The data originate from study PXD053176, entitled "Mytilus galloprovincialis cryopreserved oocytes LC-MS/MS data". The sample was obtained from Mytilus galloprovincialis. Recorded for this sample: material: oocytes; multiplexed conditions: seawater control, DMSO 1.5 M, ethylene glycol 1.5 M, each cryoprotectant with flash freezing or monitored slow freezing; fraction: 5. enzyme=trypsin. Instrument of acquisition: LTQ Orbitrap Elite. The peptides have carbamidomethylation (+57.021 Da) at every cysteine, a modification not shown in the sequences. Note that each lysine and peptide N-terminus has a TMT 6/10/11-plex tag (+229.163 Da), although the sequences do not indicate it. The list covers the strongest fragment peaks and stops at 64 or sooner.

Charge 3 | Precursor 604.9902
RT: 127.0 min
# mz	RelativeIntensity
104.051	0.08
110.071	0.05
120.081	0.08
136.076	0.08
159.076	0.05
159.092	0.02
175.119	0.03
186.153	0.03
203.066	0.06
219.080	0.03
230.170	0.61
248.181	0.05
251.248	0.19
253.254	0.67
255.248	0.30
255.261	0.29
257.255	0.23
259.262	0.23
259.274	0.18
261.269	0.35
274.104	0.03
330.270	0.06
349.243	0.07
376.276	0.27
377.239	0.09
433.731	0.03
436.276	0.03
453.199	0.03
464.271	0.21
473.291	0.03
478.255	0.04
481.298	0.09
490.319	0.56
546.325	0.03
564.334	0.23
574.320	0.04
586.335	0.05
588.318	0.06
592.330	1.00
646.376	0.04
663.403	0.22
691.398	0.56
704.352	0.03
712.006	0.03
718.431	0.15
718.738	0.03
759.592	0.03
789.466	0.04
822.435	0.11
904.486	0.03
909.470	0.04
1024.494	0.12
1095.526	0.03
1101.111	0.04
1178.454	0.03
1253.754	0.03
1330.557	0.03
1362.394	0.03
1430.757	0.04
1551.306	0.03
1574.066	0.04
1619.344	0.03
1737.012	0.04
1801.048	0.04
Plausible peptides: {"FSQVMSN(deam)ALDNK": "99%"}
Mods: deamidation on N7 | Chemical formula: C73[13C]8H131N17[15N]2O25S | Monoisotopic mass: 1811.9493 Da | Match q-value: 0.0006 | Protein: Small ribosomal subunit protein uS13 (MGAL_10B015393, A0A8B6G0N3) | Protein positions: 95-106 | Precursor neutral mass: 1811.949 Da | Stretches of unproven order: L9-D10
Identified fragments: y1 +K (376.276), y2 +N (490.319), y4 +LD (718.431), y5 +A (789.466), y6 +N(deam) (904.486), b1 +F (377.239), b2 +S (464.271), b3 +Q (592.330), b4 +V (691.398), b5 +M (822.435), b6 +S (909.470), b7 +N(deam) (1024.494), b8 +A (1095.526), y2-17 (473.291), y3-17 (588.318), b3-18 (574.320), a1 (349.243), a2 (436.276), a3 (564.334), a4 (663.403), internal SN(deam) (203.066), internal MS (219.080), internal SN(deam)A (274.104), Imm-M (104.051), Imm-F (120.081), intact tag (230.170)